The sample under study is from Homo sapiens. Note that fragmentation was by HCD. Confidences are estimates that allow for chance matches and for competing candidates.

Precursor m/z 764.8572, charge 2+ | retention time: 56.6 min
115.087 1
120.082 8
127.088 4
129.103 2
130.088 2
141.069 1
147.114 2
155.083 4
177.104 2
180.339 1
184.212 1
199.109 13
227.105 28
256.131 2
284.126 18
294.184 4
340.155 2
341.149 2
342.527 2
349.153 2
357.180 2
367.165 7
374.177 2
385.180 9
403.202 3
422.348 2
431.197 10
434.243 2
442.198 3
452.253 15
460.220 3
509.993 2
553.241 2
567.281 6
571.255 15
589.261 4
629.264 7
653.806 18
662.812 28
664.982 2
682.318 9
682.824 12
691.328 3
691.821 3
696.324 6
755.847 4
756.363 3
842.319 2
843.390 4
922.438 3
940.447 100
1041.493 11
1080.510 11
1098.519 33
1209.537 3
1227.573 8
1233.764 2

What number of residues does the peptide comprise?
It contains 14 residues.

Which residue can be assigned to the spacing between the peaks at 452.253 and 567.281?
The distance between the peaks is 115.028, which fits the residue mass of aspartate (D), 115.027.

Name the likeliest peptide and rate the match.
FGPEGTPFEDGTFK
Certainty: near certain
Lower-ranked matches: none

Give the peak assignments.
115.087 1 ?
120.082 8 immonium F
127.088 4 int(GP-CO)
129.103 2 y1-H2O+
130.088 2 y1-NH3+
141.069 1 ?
147.114 2 y1+
155.083 4 int(GP)
177.104 2 a2+
180.339 1 ?
184.212 1 ?
199.109 13 int(TP)
227.105 28 int(PE)
256.131 2 int(GTP)
284.126 18 int(GPE)
294.184 4 y2+
340.155 2 ?
341.149 2 int(GPEG)
342.527 2 ?
349.153 2 ?
357.180 2 ?
367.165 7 ?
374.177 2 int(PFE)
385.180 9 ?
403.202 3 a4+
422.348 2 ?
431.197 10 b4+
434.243 2 y4-H2O+
442.198 3 ?
452.253 15 y4+
460.220 3 ?
509.993 2 ?
553.241 2 ?
567.281 6 y5+
571.255 15 b6-H2O+
589.261 4 b6+
629.264 7 ?
653.806 18 y12-H2O++
662.812 28 y12++
664.982 2 ?
682.318 9 y13-H2O++
682.824 12 y13-H2O++ iso1
691.328 3 y13++
691.821 3 ?
696.324 6 y6+
755.847 4 p-H2O++
756.363 3 ?
842.319 2 ?
843.390 4 y7+
922.438 3 y8-H2O+
940.447 100 y8+
1041.493 11 y9+
1080.510 11 y10-H2O+
1098.519 33 y10+
1209.537 3 y11-H2O+
1227.573 8 y11+
1233.764 2 ?